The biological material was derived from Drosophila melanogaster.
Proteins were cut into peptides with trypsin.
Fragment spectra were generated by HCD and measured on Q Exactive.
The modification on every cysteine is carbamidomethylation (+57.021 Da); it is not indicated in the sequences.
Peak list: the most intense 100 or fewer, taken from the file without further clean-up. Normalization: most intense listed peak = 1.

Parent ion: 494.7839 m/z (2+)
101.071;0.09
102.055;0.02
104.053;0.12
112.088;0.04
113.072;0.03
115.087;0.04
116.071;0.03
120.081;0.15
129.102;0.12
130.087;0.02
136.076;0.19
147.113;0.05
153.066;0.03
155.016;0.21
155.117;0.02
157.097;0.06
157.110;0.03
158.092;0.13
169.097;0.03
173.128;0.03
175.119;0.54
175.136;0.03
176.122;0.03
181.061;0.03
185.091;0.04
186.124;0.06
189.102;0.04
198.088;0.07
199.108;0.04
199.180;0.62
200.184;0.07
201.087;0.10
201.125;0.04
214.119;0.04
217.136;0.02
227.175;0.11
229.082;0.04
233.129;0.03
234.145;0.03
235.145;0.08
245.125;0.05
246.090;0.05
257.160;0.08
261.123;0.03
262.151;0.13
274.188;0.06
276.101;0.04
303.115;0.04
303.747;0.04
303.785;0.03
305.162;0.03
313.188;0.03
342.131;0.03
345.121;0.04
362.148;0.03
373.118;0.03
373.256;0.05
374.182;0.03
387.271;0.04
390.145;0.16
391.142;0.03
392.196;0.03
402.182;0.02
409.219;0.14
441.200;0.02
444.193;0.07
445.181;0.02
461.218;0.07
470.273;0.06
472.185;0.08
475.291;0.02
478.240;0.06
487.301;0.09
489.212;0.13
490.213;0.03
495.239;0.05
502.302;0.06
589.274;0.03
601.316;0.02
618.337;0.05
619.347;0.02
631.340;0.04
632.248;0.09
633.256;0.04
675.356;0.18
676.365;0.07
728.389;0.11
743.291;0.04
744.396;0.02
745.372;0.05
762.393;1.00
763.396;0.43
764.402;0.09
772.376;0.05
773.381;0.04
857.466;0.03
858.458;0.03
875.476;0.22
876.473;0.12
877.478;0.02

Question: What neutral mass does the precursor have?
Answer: 987.553 Da [(m/z − 1.00728) × 2].

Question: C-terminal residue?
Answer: Arginine, written R.

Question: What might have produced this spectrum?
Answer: ILSGMNVVR
Certainty: almost certain

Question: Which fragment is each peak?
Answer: 762.39 (y7), 199.18 (a2), 175.12 (y1), 763.40 (y7 13C), 875.48 (y8), 675.36 (y6), 390.15 (internal-SGMN), 158.09 (y1-NH3), 876.47 (y8 13C), 104.05 (imm. M), 227.18 (b2), 487.30 (y4), 764.40 (y7 13C2), 257.16 (y2-NH3), 200.18 (a2 13C), 676.37 (y6 13C), 274.19 (y2), 186.12 (internal-NV-CO), 470.27 (y4-NH3), 745.37 (y7-NH3), 618.34 (y5), 246.09 (internal-MN), 373.26 (y3), 214.12 (internal-NV), 276.10 (internal-SGM), 112.09 (imm. R-NH3), 201.13 (internal-LS), 173.13 (internal-LS-CO), 176.12 (y1 13C), 858.46 (y8-NH3), 857.47 (y8-H2O), 157.11 (y1-H2O), 313.19 (internal-NVV), 877.48 (y8 13C2), 402.18 (internal-GMNV), 601.32 (y5-NH3)